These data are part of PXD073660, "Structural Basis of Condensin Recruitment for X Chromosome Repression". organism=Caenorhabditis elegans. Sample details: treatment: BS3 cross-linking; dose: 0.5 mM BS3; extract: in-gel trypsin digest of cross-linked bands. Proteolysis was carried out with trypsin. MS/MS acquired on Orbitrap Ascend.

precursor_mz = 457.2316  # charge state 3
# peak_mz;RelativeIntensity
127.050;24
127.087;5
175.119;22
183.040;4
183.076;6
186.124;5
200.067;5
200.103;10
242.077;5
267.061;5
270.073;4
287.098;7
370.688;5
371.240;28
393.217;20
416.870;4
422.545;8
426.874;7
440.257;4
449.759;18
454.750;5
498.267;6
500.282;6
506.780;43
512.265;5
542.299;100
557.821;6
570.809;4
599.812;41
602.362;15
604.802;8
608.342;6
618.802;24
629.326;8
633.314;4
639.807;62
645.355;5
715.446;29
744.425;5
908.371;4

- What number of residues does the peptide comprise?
  Residues: 11.

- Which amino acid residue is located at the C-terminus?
  Arginine, R.

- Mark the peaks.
  - y1, 175.119
- y3^2, 186.124
- b2-NH3, 270.073
- b2, 287.098
- y3, 371.240
- y6^2, 393.217
- y7^2, 449.759
- y8-NH3^2, 498.267
- y4, 500.282
- y8^2, 506.780
- y9^2, 542.299
- y10^2, 599.812
- y5, 629.326

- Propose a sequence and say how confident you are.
  (cam)-NDANIREEPVR, fairly high, 85%

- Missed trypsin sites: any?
  Missed after R6; count 1.